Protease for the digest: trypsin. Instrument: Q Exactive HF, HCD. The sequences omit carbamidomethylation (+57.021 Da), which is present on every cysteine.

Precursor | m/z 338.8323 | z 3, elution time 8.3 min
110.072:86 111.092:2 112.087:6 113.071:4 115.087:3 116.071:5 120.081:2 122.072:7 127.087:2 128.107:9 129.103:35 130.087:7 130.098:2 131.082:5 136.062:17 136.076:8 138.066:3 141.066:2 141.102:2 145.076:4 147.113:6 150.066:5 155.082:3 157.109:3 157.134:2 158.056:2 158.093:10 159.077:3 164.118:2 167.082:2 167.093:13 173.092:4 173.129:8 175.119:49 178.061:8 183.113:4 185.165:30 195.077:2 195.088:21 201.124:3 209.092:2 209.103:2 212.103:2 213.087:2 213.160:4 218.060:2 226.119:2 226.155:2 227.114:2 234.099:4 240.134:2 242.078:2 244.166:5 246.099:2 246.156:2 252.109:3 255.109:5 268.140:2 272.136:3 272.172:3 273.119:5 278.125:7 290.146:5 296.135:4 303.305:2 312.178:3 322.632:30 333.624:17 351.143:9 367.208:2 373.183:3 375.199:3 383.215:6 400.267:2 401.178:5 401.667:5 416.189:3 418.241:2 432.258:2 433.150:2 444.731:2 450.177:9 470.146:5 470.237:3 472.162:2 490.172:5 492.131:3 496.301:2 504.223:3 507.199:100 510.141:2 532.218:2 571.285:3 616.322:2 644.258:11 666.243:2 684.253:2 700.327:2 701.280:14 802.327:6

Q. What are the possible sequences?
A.
* LVTGHGCDR (prob. 99%)

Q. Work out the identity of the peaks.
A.
| m/z | ion |
|---|---|
| 507.199 | y4 |
| 110.072 | imm(H) |
| 175.119 | y1 |
| 185.165 | a2 |
| 322.632 | y5²⁺ |
| 195.088 | internal GH |
| 701.280 | y6 |
| 167.093 | internal GH-CO |
| 644.258 | y5 |
| 158.093 | y1-NH3 |
| 450.177 | y3 |
| 351.143 | y6²⁺ |
| 173.129 | internal VT-CO |
| 278.125 | internal TGH-H2O |
| 802.327 | y7 |
| 112.087 | imm(R-NH3) |
| 401.667 | y7²⁺ |
| 490.172 | y4-NH3 |
| 273.119 | y2-NH3 |
| 290.146 | y2 |
| 470.146 | internal HGCD |
| 131.082 | internal TG-CO |
| 296.135 | internal TGH |
| 183.113 | internal VT-H2O |
| 213.160 | b2 |
| 157.109 | y1-H2O |
| 159.077 | internal TG |
| 252.109 | internal GHG |
| 272.136 | y2-H2O |
| 201.124 | internal VT |
| 684.253 | y6-NH3 |
| 141.066 | internal TG-H2O |
| 218.060 | internal GC |
| 433.150 | y3-NH3 |

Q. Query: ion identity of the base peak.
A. The ion at m/z 507.199 is y4, corresponding to the last 4 residues (GCDR), charge 1+.

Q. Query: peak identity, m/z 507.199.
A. The peak at m/z 507.199 comes from y4, that is, the last 4 residues (GCDR), charge 1+.